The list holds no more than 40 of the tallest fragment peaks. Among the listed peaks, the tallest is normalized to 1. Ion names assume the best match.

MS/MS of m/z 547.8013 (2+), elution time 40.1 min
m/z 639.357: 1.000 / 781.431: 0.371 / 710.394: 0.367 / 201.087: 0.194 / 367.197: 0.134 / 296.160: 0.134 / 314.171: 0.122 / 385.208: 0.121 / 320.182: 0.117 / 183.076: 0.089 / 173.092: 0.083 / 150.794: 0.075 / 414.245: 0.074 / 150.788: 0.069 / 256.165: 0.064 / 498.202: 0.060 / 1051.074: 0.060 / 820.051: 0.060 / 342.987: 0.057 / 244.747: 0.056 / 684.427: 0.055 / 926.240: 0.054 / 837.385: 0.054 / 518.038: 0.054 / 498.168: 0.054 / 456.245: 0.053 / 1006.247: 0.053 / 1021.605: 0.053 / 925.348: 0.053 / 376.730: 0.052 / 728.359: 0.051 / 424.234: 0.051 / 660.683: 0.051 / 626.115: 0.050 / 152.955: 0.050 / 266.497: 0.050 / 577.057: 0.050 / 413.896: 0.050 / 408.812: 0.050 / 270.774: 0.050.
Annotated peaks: 173.092 a2, 183.076 b2-H2O, 201.087 b2, 256.165 int. ALA, 296.160 b3-H2O, 314.171 b3, 320.182 y6 2+, 367.197 b4-H2O, 385.208 b4, 414.245 y4, 456.245 b5, 639.357 y6, 710.394 y7, 781.431 y8
Putative IDs:
- EALAAPQPAAR [0.99]
Mods: none; Explained intensity: 67%; Neutral mass: 1093.588 Da

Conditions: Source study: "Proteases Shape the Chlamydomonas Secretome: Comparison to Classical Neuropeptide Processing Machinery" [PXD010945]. The sample comes from Chlamydomonas reinhardtii. Conditions of this sample: material: soluble secretome of mating gametes; extract: SDS-PAGE gel slice, tryptic digest. Digestion: trypsin. MS used: Orbitrap Fusion.